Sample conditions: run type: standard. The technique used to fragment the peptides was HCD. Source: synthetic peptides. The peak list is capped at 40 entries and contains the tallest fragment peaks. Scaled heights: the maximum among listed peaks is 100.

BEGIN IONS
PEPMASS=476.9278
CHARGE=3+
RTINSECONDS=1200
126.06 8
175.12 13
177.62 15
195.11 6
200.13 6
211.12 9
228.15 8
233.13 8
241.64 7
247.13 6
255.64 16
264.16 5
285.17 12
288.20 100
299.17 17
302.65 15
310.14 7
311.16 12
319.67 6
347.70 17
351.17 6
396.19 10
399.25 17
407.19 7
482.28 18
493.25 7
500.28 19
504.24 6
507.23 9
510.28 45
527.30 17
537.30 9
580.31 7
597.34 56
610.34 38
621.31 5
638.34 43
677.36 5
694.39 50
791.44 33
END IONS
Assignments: 175.12 [y1], 195.11 [internal PP], 211.12 [b2-NH3], 228.15 [b2], 247.13 [b5-NH3++], 255.64 [b5++], 285.17 [b3], 288.20 [y2], 299.17 [y5++], 310.14 [internal PPD], 311.16 [b6-NH3++], 319.67 [b6++], 347.70 [y6++], 407.19 [internal PPPD], 482.28 [a5], 493.25 [b5-NH3], 500.28 [y4], 504.24 [internal PPPPD], 510.28 [b5], 580.31 [y5-NH3], 597.34 [y5], 610.34 [a6], 621.31 [b6-NH3], 638.34 [b6], 677.36 [y6-NH3], 694.39 [y6], 791.44 [y7]
Best hit: ARGPQQPPPPDLR
Assignment confidence: 99%
Other possibilities: n/a
PTMs: none; Formula: C62H101N21O18; Calculated monoisotopic mass: 1427.7633 Da; Mass error: -1.2 ppm; Neutral mass: 1427.762 Da